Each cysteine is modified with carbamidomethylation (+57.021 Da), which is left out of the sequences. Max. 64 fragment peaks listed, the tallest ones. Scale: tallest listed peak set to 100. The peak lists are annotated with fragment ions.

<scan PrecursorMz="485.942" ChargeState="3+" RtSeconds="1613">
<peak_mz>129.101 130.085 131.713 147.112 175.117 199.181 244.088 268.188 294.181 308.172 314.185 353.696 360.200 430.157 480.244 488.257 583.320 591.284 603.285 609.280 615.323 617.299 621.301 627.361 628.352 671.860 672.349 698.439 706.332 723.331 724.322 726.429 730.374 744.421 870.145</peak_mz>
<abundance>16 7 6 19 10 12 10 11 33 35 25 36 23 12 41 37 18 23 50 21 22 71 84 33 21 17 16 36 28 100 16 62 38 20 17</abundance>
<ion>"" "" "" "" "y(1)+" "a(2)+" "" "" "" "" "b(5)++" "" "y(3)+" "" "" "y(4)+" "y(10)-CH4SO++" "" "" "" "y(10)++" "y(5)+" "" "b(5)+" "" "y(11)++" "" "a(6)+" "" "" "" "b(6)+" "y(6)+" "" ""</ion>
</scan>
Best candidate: LIRPM(ox)VLEQGQR
Assignment confidence: near certain, 99%
PTMs: oxidation on M5
Theoretical neutral mass: 1454.8028 Da
Cleavages seen: 8 of 11
Order not shown by the fragments: R3-M5, G10-Q11

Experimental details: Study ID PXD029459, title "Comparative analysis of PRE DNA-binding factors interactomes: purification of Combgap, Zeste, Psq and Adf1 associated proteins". The sample was prepared from Drosophila melanogaster. Affinity purification coupled to mass spectrometry was used to identify proteins associated with four Polycomb Response Element DNA-binding factors (Combgap, Psq, Zeste and Adf1) in Drosophila. Nuclear extracts from S2 cells were immunoprecipitated with polyclonal antibodies against each factor or with non-immune rabbit IgG as a control, each in triplicate. Experimental condition: strain: S2 cells; material: nuclear extract; extract: immunoprecipitation eluate. The protease here was trypsin. Instrument used: Orbitrap Fusion Lumos.